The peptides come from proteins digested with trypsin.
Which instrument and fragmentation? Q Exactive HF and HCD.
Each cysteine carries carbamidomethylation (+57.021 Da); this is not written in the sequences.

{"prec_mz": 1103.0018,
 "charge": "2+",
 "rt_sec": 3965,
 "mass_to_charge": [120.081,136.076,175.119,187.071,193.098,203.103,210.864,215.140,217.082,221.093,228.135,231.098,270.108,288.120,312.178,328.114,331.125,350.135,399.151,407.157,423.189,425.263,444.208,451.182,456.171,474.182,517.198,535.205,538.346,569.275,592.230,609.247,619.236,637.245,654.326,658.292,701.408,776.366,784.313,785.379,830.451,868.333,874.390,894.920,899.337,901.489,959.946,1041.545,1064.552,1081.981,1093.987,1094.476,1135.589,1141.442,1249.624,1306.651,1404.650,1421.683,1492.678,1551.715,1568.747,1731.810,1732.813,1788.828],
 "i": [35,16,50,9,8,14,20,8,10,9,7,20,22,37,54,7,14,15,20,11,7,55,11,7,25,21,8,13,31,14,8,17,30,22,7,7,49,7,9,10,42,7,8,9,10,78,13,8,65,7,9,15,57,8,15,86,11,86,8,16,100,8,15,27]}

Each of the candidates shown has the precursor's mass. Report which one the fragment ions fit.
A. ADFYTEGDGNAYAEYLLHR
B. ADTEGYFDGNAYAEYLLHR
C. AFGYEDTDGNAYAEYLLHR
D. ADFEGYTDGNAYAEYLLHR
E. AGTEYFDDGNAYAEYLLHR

B = ADTEGYFDGNAYAEYLLHR. Matches among the b and y ions: 16 for A, 23 for B, 15 for C, 16 for D and 15 for E.

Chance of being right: 0.99
Peak annotations:
- 1568.747: y13
- 1421.683: y12
- 1306.651: y11
- 901.489: y7
- 1064.552: y8
- 1135.589: y9
- 425.263: y3
- 312.178: y2
- 175.119: y1
- 701.408: y5
- 830.451: y6
- 288.120: b3
- 120.081: imm F
- 538.346: y4
- 619.236: b6-H2O
- 1788.828: y15
- 456.171: b5-H2O
- 270.108: b3-H2O
- 637.245: b6
- 474.182: b5
- 231.098: internal TE
- 399.151: b4-H2O
- 609.247: a6
- 136.076: imm Y
- 1551.715: y13-NH3
- 1249.624: y10
- 350.135: internal EGY
- 1094.476: precursor-NH3++
- 1732.813: y14 isotope
- 203.103: internal TE-CO
- 1404.650: y12-NH3
- 217.082: internal DT
- 899.337: b8
- 784.313: b7
- 894.920: y15++
- 1093.987: precursor-H2O++
- 187.071: b2
- 221.093: internal GY
- 1731.810: y14
- 193.098: internal GY-CO
- 1141.442: b11
- 451.182: internal TEGY
- 776.366: y13-NH3++